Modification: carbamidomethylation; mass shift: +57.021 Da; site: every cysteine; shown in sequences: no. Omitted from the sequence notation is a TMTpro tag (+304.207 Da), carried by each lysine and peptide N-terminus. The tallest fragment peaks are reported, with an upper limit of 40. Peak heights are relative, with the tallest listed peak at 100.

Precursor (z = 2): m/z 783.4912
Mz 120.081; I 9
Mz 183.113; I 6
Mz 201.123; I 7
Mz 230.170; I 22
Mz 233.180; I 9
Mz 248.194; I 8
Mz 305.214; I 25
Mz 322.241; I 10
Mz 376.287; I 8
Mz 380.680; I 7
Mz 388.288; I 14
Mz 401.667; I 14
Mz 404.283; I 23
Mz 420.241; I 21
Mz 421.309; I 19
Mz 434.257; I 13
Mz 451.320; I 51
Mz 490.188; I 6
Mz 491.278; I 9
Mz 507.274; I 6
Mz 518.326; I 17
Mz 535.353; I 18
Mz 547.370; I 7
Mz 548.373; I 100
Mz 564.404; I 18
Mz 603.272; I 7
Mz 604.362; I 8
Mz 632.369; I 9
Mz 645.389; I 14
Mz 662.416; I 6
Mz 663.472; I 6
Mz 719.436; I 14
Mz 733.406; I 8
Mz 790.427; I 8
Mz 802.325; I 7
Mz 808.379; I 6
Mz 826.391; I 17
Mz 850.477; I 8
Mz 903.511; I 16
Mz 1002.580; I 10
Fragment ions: 305.214 = whole tag, 434.257 = b1, 451.320 = y1, 491.278 = b2, 564.404 = y2, 604.362 = b3, 663.472 = y3, 733.406 = b4, 790.427 = b5, 903.511 = b6, 1002.580 = b7
Matches:
#1 EGLEGLVLK, probability 99%
Error: -0.4 ppm
Explained intensity: 29%
Measured neutral mass: 1564.968 Da
Order not fixed by the main ion series: none

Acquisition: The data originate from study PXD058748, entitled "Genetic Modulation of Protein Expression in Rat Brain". Sample from Rattus norvegicus. The digest was prepared with trypsin. Instrument: Orbitrap Fusion (fragmentation by HCD).